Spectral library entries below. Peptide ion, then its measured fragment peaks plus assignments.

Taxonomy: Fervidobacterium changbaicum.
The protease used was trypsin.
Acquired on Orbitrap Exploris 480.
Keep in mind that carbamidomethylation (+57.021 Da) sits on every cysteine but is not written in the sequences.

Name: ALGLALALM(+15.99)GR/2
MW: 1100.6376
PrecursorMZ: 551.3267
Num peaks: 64
120.081 100
129.066 3
129.102 7
133.043 4
136.075 3
143.118 8
157.133 19 a2
158.093 3 y1-NH3
171.112 5
175.119 12 y1
177.102 5
183.113 10
185.128 12 b2
197.129 2
199.180 9
201.123 15
205.097 3
211.144 2
226.540 16
226.572 6
227.175 5
229.119 2
242.150 20 b3
262.118 4
263.102 6
272.069 3
288.202 7
302.148 3
313.186 5
315.170 2
319.173 5
327.239 5 a4
330.180 5 y6-NH3²⁺
343.163 3
355.232 2 b4
426.270 3 b5
462.233 6
466.239 3
492.258 5 y4
499.297 6 y5-CH4SO
523.260 12
563.294 10 y5
592.282 4
593.275 4
610.293 52
612.386 6 y6-CH4SO
617.371 3
676.378 12 y6
683.418 13 y7-CH4SO
704.383 4
705.376 3
723.381 9
724.378 11
747.418 14 y7
803.457 3
821.389 3
822.370 2
833.430 3
838.402 16
839.406 29
841.404 2
853.523 15 y9-CH4SO
875.464 3
917.526 9 y9
Confidence: very high, 99%

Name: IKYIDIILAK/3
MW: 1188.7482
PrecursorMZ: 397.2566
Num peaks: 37
120.081 13
129.102 100 y1-H2O
130.086 33 y1-NH3
135.646 6
136.075 18 Y immonium
139.648 7
140.143 27
147.112 72 y1
156.762 7
173.129 8
199.180 19
200.139 35 y2-H2O
201.123 15 y2-NH3
206.118 7
208.953 10
218.150 74 y2
226.532 26
226.563 84
227.175 19
228.134 71
242.185 11 b2
245.672 11
275.588 16
277.157 8
285.155 38
318.133 6
331.234 74 y3
342.203 10 int IDI
392.178 16 int YID
405.249 8 b3
433.239 7
444.319 36 y4
455.284 7 int IDII
520.267 15
633.355 32 b5
746.454 13 b6
916.370 8
Confidence: very high, 99%

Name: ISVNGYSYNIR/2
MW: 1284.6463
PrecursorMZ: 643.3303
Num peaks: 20
123.709 9
129.102 32
130.085 11
136.076 12 Y immonium
175.118 20 y1
178.053 35
187.107 12
201.123 17 b2
210.025 25
226.531 17
226.563 100
273.964 10
401.178 15
493.385 10
500.244 19
652.352 17 y5
783.364 25
872.430 31 y7
969.447 12 y8-NH3
986.457 47 y8
Confidence: very high, 99%

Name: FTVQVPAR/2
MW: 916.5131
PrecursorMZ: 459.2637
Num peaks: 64
120.081 100 F immonium
129.102 8
130.086 3
136.075 5
147.112 6
172.108 1
173.128 11 int TV-CO
175.119 8 y1
176.107 14
177.104 3
183.113 7 int TV-H2O
185.091 1
185.165 4
187.143 1
197.128 2 int VP
200.140 4 int VQ-CO
201.123 10 int TV
207.113 7
211.107 14
213.159 3
214.117 2
215.138 2
217.097 2
221.128 15 a2
226.155 3
226.543 6
228.134 63 int VQ
231.113 11 b2-H2O
231.170 8
235.107 6
244.165 19
247.129 2
249.124 7 b2
262.119 4
276.101 16
276.665 2
326.182 7 y3-NH3
327.202 2 int VQV
329.183 2 int TVQ
330.180 4 b3-H2O
331.140 2
341.176 2
341.223 8
343.208 14 y3
349.151 2
358.208 8
363.133 2
442.276 14 y4
443.284 3
457.276 11
473.284 3
488.308 2
552.322 3
553.307 4 y5-NH3
570.340 30 y5
588.307 1
657.393 22
667.375 2
669.403 24 y6
685.435 3
688.427 2
770.455 10 y7
780.435 3
802.443 1
Confidence: very high, 99%